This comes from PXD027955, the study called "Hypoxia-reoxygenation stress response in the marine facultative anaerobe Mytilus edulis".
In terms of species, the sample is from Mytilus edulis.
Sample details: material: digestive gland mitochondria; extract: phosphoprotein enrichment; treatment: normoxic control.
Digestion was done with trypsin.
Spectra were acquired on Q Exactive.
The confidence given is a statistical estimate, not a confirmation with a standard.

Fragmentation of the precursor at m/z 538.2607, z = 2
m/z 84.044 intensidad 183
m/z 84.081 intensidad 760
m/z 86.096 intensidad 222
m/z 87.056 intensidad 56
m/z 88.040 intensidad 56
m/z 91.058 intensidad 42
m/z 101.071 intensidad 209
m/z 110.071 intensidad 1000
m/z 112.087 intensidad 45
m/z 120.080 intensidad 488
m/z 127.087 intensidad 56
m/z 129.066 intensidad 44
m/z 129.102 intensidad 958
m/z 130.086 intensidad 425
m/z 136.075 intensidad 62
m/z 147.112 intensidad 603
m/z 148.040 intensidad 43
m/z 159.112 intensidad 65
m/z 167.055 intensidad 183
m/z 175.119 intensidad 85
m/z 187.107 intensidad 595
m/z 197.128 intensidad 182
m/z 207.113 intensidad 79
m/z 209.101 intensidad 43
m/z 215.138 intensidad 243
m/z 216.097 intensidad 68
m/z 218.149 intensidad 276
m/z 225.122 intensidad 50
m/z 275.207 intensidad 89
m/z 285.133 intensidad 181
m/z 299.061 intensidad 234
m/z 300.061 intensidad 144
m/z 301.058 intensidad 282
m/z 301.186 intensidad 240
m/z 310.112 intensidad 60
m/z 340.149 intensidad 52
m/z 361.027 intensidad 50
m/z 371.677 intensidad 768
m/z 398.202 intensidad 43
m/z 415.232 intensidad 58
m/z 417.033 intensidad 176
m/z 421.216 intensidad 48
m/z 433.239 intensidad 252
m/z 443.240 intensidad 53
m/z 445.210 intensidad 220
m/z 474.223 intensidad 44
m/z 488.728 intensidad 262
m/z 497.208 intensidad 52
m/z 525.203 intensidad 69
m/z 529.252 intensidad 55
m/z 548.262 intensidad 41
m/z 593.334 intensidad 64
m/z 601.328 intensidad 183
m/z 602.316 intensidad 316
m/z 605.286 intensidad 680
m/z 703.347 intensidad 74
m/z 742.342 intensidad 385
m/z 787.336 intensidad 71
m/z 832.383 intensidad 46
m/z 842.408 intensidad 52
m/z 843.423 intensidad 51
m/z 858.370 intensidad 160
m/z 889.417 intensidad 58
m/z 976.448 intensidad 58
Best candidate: VSFHGDSGAAK
Confidence in the match: 0.99
PTMs: none
Formula: C46H70N14O16
Theoretical neutral mass: 1074.5094 Da
Intensity explained: 69%
Bond coverage: 9 of 10
Protein match: Adenylate cyclase type 9 (MEDL_18127, A0A8S3RER8)
Protein positions: 914-924
Precursor neutral mass: 1074.507 Da
Order taken from the database: S7-G8
What each peak is: {"147.11": "y1 +K", "218.15": "y2 +A", "433.24": "y5 +SGA", "548.26": "y6 +D", "605.29": "y7 +G", "742.34": "y8 +H", "371.68": "y8++", "889.42": "y9 +F", "445.21": "y9++", "976.45": "y10 +S", "488.73": "y10++", "187.11": "b2 +VS", "787.34": "b8", "858.37": "b9 +A", "129.10": "y1-H2O", "130.09": "y1-NH3", "415.23": "y5-H2O", "159.11": "a2", "529.25": "precursor-H2O++", "101.07": "int GA-CO", "129.07": "int GA", "216.10": "int SGA", "285.13": "int FH", "310.11": "int HGD", "84.08": "immonium K-NH3", "88.04": "immonium D", "110.07": "immonium H", "120.08": "immonium F"}